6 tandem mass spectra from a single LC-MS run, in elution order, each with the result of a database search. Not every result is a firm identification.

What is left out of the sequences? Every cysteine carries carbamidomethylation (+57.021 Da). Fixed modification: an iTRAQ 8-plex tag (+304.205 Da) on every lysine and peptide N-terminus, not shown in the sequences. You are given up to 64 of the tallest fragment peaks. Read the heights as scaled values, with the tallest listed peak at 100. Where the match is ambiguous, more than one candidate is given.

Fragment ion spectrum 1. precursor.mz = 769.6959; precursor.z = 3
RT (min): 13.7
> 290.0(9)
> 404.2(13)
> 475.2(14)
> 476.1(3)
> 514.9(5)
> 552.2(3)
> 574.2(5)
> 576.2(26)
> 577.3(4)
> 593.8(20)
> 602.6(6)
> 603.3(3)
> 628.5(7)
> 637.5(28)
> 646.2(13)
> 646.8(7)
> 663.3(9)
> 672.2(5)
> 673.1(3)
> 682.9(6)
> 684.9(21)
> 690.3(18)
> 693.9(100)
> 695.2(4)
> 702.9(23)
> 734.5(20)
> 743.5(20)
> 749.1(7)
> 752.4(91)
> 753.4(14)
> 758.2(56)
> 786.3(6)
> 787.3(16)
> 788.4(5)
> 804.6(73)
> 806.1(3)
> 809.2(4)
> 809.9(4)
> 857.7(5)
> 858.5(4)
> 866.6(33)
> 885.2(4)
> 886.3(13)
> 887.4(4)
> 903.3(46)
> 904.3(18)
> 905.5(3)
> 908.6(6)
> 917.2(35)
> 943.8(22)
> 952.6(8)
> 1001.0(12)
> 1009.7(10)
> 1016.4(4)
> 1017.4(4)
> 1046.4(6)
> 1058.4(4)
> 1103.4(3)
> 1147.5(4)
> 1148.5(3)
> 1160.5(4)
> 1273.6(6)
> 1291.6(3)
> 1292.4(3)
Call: no reliable match

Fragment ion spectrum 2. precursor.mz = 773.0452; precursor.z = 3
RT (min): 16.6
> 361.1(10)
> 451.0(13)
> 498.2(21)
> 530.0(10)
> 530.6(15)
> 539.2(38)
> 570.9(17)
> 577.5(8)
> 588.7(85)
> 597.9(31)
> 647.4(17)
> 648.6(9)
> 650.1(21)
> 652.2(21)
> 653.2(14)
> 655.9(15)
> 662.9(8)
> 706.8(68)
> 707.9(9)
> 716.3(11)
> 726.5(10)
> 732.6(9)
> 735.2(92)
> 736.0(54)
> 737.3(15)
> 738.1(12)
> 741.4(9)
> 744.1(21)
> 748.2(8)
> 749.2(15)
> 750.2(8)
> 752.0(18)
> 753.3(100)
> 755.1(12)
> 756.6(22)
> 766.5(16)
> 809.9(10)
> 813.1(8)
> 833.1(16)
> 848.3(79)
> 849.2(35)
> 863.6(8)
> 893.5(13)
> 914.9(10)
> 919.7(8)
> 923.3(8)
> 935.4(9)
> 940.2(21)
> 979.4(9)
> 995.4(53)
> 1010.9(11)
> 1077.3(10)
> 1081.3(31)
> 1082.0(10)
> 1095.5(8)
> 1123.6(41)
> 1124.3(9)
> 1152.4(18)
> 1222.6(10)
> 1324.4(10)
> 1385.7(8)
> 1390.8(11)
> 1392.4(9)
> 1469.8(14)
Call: CADNQTTVQFPVYQGER (prob. 0.90)
Ions assigned:
735.2 b10++
588.7 b8-H2O++
848.3 y7
995.4 y8
1123.6 y9
849.2 y7 isotope
597.9 b8++
498.2 y8++
652.2 y5
737.3 a4
1469.8 b10
893.5 b5
726.5 b10-H2O++
1222.6 y10
914.9 b13++
361.1 y3
979.4 b14++
1095.5 b7

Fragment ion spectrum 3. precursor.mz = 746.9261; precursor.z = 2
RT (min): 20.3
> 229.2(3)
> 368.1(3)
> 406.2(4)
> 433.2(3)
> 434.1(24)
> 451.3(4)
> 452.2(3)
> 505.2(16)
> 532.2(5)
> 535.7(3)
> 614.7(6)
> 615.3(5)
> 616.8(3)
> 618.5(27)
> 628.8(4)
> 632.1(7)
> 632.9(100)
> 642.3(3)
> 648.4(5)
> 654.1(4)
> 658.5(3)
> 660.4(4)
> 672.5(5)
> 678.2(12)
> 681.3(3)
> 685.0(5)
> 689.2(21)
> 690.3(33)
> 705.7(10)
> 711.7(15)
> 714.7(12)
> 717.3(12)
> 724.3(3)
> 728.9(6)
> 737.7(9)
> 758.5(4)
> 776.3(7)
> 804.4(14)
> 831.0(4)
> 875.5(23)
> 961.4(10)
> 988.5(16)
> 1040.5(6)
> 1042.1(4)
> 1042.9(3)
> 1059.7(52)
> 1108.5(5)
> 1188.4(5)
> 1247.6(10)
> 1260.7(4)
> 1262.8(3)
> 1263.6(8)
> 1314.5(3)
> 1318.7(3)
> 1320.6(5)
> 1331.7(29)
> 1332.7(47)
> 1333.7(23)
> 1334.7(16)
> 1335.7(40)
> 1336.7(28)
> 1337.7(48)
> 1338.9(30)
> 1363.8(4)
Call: EALASGQFRPL (prob. 0.99)
Ions assigned:
632.9 b9++
1059.7 y10
618.5 b3
434.1 b1
875.5 y8
689.2 b4
505.2 b2
988.5 y9
804.4 y7
717.3 y6
961.4 b7
1247.6 b9-NH3
737.7 precursor-H2O++
776.3 b5
532.2 y4
1108.5 b8
660.4 y5
406.2 a1
758.5 b5-H2O
642.3 y5-H2O
229.2 y2
368.1 y3-NH3

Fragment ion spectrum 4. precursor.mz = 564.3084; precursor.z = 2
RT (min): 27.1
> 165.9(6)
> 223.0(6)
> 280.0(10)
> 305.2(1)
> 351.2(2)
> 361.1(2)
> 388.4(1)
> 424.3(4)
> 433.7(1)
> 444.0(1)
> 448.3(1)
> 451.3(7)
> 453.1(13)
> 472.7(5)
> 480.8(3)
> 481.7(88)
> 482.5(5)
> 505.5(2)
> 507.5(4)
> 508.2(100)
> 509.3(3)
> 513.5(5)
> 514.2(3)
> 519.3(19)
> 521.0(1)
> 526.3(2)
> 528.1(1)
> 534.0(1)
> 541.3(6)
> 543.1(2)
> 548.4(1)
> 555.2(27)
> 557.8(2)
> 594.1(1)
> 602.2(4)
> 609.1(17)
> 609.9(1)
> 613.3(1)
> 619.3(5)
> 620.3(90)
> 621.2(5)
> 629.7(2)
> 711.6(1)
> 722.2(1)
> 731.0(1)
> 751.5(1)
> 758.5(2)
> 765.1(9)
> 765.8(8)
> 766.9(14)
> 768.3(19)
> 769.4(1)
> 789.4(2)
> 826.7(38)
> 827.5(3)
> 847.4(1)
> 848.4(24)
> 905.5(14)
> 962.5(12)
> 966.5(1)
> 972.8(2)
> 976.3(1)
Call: TITPMGGF (prob. 0.99)
Ions assigned:
508.2 y5
620.3 b3
555.2 precursor-H2O++
848.4 b5
519.3 b2
609.1 y6
905.5 b6
962.5 b7
280.0 y3
165.9 y1
223.0 y2
621.2 b3 isotope
602.2 b3-H2O
509.3 y5 isotope

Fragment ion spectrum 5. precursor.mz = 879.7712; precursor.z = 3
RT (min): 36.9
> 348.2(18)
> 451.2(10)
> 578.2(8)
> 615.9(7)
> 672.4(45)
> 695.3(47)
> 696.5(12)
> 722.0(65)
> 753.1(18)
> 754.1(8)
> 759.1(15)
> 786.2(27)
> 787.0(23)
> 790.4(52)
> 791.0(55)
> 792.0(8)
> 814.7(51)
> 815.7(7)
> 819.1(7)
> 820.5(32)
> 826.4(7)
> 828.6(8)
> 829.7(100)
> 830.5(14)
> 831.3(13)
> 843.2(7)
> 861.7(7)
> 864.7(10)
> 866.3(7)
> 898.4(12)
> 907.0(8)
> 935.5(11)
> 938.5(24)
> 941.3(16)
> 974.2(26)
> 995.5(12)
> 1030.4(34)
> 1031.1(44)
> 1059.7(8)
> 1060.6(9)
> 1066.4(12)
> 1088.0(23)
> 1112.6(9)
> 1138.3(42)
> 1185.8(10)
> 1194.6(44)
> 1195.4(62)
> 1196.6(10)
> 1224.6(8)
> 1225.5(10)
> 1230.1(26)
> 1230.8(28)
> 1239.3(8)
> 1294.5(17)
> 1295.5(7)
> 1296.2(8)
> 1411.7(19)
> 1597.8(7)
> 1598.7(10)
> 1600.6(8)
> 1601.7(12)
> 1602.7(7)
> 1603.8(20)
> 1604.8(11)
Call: FEALAAHDAIVECSGALNTLAC (prob. 0.99)
Ions assigned:
722.0 b11++
1195.4 y11
672.4 b10++
1194.6 b20++
1138.3 b19++
1030.4 b17++
1230.1 b21++
974.2 b16++
938.5 b15++
1088.0 b18++
1294.5 y12
1066.4 y10
1185.8 b20-H2O++
1196.6 y11 isotope
578.2 y5
615.9 b9++
1295.5 y12 isotope

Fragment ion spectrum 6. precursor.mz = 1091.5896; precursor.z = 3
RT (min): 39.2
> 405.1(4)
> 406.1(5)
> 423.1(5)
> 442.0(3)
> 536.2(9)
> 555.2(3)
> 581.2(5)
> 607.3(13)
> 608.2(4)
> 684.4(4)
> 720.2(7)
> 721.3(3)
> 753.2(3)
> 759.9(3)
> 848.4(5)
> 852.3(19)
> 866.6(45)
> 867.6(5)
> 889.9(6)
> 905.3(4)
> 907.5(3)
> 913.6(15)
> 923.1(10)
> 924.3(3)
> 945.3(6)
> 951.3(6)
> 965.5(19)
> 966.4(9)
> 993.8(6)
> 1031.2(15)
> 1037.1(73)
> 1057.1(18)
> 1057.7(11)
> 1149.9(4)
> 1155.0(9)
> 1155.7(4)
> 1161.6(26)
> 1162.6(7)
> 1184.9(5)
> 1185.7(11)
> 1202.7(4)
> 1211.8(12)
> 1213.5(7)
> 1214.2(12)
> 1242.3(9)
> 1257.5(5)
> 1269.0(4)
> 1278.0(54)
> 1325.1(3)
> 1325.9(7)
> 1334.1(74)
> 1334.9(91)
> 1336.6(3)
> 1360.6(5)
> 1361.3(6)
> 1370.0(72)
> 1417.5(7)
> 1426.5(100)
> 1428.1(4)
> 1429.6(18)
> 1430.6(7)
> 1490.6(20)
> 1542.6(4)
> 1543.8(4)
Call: TSPYVLPVPFLNVLNGGSHAGGALALQEF (prob. 0.90)
Ions assigned:
1334.1 b24++
1037.1 b17++
866.6 b13++
1161.6 b8
852.3 b5
965.5 b6
607.3 y5
923.1 b14++
966.4 b6 isotope
536.2 y4
1155.0 y23++
1162.6 b8 isotope
720.2 y6
423.1 y3
848.4 y8
1257.5 y13
608.2 y5 isotope
405.1 y3-H2O
905.3 y9
753.2 b4
721.3 y6 isotope

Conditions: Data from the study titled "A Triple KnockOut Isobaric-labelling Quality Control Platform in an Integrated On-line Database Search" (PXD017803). Source organism: Saccharomyces cerevisiae. The proteins underwent trypsin digestion. The method of fragmentation was CID. Fragment masses are of low resolution, good to about 0.5 m/z.